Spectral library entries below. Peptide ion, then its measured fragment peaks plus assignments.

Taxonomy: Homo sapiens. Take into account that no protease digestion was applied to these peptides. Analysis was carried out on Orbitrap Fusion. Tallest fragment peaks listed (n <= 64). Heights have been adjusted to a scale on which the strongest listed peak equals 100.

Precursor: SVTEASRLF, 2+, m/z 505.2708
110.071 = 5
114.091 = 5
120.081 = 6 [imm(F)]
129.102 = 8
132.102 = 1
136.076 = 4
140.071 = 1
143.118 = 3
159.077 = 1 [internal AS]
159.113 = 69 [a2]
166.086 = 4 [y1]
167.056 = 4
173.129 = 1
173.438 = 2
173.447 = 2
185.092 = 1
187.108 = 17 [b2]
189.087 = 2
203.103 = 10 [internal TE-CO]
217.082 = 2
227.115 = 3
231.098 = 9 [internal TE]
270.144 = 3 [b3-H2O]
279.170 = 2 [y2]
288.156 = 1 [b3]
298.151 = 5
299.062 = 5
302.135 = 2 [internal TEA]
314.127 = 2
314.152 = 1
315.178 = 1 [internal ASR]
343.158 = 2
346.976 = 2
371.193 = 2
395.700 = 2
406.768 = 1
418.996 = 4
428.259 = 1 [internal ASRL]
435.272 = 3 [y3]
444.218 = 1 [internal EASR]
446.272 = 1
514.158 = 1
522.304 = 16 [y4]
528.244 = 2
545.268 = 9
575.324 = 4
593.341 = 76 [y5]
601.112 = 7
630.361 = 2
641.281 = 2
658.351 = 2
676.364 = 6
704.369 = 8 [y6-H2O]
711.409 = 1
722.384 = 29 [y6]
731.367 = 2 [b7]
779.409 = 7
805.426 = 3 [y7-H2O]
806.415 = 2
823.432 = 100 [y7]
833.413 = 6
872.520 = 3
872.640 = 2
872.729 = 2
Probability: 99%